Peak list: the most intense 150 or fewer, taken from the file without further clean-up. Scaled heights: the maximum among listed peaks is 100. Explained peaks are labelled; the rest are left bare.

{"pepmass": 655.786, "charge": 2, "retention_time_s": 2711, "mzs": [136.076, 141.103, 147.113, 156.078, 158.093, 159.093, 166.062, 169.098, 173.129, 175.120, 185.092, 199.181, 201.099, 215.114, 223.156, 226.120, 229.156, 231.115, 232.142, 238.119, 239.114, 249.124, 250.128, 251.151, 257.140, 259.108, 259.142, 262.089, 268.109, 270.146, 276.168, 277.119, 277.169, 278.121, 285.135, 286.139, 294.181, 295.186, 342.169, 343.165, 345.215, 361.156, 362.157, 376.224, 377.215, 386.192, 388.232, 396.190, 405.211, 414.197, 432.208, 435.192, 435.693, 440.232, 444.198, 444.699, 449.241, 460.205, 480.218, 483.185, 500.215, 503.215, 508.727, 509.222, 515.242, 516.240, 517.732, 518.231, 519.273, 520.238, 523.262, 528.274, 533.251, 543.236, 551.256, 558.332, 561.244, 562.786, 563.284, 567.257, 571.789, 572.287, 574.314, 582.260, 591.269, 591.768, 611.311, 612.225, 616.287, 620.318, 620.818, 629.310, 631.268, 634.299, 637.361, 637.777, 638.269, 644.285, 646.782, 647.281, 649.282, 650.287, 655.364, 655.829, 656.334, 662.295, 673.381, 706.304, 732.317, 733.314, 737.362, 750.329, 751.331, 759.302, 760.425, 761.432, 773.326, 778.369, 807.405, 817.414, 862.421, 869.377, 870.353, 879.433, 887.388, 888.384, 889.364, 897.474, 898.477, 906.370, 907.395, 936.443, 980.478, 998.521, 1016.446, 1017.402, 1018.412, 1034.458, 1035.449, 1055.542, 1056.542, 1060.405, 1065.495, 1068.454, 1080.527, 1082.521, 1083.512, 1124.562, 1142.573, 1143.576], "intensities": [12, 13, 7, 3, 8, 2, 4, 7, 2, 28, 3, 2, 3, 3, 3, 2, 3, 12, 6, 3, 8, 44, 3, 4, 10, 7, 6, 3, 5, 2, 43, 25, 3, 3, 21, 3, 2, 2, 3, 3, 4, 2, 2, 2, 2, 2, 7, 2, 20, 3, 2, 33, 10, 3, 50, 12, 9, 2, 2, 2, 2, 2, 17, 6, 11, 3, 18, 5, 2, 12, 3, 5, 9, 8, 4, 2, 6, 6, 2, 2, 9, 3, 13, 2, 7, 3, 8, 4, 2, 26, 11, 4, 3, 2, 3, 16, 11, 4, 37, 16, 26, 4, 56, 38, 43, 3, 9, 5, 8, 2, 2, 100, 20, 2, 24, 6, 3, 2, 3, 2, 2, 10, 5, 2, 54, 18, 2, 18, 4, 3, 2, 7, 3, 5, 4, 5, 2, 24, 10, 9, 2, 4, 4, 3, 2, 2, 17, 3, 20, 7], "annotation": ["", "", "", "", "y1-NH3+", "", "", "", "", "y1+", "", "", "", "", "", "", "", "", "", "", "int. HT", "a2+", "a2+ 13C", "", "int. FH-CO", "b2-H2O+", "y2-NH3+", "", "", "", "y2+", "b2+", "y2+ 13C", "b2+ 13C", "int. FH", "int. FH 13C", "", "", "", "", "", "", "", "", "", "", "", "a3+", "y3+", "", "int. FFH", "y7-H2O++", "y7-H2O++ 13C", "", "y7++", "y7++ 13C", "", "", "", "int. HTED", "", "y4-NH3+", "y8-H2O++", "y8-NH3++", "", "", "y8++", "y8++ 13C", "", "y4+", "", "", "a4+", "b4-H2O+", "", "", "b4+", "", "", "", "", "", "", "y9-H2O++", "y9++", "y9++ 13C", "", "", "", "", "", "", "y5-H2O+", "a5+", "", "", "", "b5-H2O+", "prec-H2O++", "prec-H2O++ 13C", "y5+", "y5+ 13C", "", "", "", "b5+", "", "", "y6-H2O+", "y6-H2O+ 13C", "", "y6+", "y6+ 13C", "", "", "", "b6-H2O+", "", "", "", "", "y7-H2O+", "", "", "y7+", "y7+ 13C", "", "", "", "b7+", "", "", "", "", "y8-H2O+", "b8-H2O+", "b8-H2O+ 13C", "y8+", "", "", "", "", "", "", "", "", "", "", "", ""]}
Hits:
#1 EFFHTEDETR 0.99
Molecular formula: C57H79N15O21
Calculated monoisotopic mass: 1309.5575 Da
Cleavages seen: 9 of 9
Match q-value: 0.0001
Protein: EF-hand domain-containing protein (A0A8R2AKB0)
Protein positions: 262-271
Order taken from the database: none

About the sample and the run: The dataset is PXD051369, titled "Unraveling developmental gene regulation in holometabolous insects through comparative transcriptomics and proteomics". This sample is of Bombyx mori origin. The sample: material: whole animal; time: pupa, day 3 post-pupation; stage: pupa. The sample was digested using trypsin. Spectra were recorded on Orbitrap Exploris 480 using HCD fragmentation.